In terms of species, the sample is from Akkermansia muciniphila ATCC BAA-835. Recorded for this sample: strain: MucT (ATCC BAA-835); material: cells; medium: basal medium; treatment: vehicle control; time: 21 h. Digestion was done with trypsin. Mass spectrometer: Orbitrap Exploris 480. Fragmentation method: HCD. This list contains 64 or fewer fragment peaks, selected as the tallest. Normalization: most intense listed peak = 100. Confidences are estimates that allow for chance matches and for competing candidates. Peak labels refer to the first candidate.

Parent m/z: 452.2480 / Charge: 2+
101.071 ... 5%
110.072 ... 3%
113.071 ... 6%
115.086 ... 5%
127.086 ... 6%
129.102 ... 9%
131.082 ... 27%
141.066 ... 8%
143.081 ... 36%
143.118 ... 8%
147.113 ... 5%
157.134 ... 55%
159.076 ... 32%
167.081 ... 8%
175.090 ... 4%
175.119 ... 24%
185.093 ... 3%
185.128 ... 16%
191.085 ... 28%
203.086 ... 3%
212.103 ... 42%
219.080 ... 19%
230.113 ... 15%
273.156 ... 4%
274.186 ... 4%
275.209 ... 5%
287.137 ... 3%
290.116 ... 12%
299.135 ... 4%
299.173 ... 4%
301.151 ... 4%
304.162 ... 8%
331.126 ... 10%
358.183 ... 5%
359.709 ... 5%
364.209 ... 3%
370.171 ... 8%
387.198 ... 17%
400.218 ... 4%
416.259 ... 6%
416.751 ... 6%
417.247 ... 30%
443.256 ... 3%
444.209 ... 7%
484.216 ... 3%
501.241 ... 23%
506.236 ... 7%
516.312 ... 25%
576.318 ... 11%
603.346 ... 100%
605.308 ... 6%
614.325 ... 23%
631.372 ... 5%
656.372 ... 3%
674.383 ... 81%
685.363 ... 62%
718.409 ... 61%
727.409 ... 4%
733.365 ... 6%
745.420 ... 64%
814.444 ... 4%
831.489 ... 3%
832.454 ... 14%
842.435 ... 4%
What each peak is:
m/z 175.119: y1
m/z 304.162: y2
m/z 417.247: y3
m/z 516.312: y4
m/z 603.346: y5
m/z 674.383: y6
m/z 745.420: y7
m/z 832.454: y8
m/z 159.076: b2
m/z 230.113: b3
m/z 301.151: b4
m/z 287.137: y2-17
m/z 400.218: y3-17
m/z 656.372: y6-18
m/z 727.409: y7-18
m/z 364.209: y7-18(2+)
m/z 814.444: y8-18
m/z 141.066: b2-18
m/z 212.103: b3-18
m/z 370.171: b5-18
m/z 131.082: a2
m/z 273.156: a4
m/z 115.086: int(AA-28)
m/z 143.081: int(AA)
Assignment: ASAASVIER, probability 99%
Theoretical neutral mass: 902.4821 Da; Error: -0.8 ppm; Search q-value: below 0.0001; Source protein: Beta-ketoacyl-[acyl-carrier-protein] synthase III (fabH, B2UPJ0); Protein positions: 244-252; Observed mass: 902.481 Da
Looks chimeric with: SMALNPDR [z=2] - b2 219.080, b3 290.116, y3 387.198, y4 501.241, y5 614.325, y6 685.363